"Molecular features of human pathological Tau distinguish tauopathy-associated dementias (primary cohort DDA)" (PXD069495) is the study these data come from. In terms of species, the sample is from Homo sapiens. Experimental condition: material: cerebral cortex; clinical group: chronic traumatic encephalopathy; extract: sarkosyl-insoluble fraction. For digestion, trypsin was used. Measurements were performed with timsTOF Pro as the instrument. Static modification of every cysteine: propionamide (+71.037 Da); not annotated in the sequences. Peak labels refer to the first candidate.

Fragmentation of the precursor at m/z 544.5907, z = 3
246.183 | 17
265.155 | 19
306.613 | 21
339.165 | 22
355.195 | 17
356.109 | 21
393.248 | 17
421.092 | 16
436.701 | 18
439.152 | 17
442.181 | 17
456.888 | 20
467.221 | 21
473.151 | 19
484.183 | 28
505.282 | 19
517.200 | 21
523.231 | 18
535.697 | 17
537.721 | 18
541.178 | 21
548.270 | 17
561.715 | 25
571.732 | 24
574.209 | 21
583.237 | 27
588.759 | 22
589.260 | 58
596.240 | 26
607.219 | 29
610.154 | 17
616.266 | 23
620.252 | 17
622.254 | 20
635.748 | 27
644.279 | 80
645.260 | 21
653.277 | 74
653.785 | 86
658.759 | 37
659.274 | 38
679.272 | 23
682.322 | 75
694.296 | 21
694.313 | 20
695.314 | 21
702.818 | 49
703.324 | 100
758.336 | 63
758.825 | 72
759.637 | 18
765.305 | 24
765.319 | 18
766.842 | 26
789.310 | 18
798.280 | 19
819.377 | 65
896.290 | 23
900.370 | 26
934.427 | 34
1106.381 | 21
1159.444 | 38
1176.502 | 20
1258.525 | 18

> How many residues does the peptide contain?
13 amino acid residues.

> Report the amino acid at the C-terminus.
Lysine [K].

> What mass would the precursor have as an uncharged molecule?
Using (m/z − 1.00728) × 3, the mass is 1630.750 Da.

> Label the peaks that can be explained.
246.183 [y(2)], 393.248 [y(3)], 682.322 [y(5)], 819.377 [y(6)], 467.221 [y(7)^2], 1176.502 [y(9)], 588.759 [y(9)^2], 653.277 [y(10)^2], 702.818 [y(11)^2], 766.842 [y(12)^2], 620.252 [b(10)^2], 523.231 [y(8)-17^2], 644.279 [y(10)-18^2], 694.296 [y(11)-17^2], 758.336 [y(12)-17^2], 541.178 [internal-NHCD], 574.209 [internal-HCDF]

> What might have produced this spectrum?
VQVENENHCDFVK
P(correct): 0.99